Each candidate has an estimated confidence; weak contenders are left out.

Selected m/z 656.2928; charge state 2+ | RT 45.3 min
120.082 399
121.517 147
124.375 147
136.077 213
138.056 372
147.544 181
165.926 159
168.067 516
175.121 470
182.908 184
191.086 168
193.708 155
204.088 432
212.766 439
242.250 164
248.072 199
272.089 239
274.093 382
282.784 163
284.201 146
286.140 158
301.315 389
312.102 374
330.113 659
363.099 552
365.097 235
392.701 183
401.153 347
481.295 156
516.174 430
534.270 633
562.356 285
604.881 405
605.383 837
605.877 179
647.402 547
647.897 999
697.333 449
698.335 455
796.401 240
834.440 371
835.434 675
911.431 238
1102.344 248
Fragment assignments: 175.121 y1, 534.270 y4, 697.333 y5, 796.401 y6, 911.431 y7, 330.113 b3, 401.153 b4, 516.174 b5, 312.102 b3-18, 286.140 internal-VAD, 120.082 imm. F, 136.077 imm. Y
Proposed peptide: C[Pyro-carbamidomethyl]SVADVYPFDR (favoured)

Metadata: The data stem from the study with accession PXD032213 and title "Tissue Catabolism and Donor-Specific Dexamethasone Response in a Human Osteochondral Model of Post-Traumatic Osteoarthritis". Species: Homo sapiens. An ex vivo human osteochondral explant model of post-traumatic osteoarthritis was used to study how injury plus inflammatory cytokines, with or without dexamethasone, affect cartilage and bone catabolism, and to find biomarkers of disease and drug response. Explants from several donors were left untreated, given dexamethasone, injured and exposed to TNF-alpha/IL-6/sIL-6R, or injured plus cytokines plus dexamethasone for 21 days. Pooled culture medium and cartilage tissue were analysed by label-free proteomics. Conditions of this sample: material: explant culture medium; clinical group: normal (Collins grade 0-1); treatment: mechanical injury + TNF-alpha/IL-6/sIL-6R; dose: 60% strain impact; 25 ng/mL TNF-alpha + 50 ng/mL IL-6 + 250 ng/mL sIL-6R; time: pooled medium days 3-21; medium: low-glucose phenol red-free DMEM. Peptides were generated by digestion with trypsin. Acquisition: HCD on Q Exactive HF-X.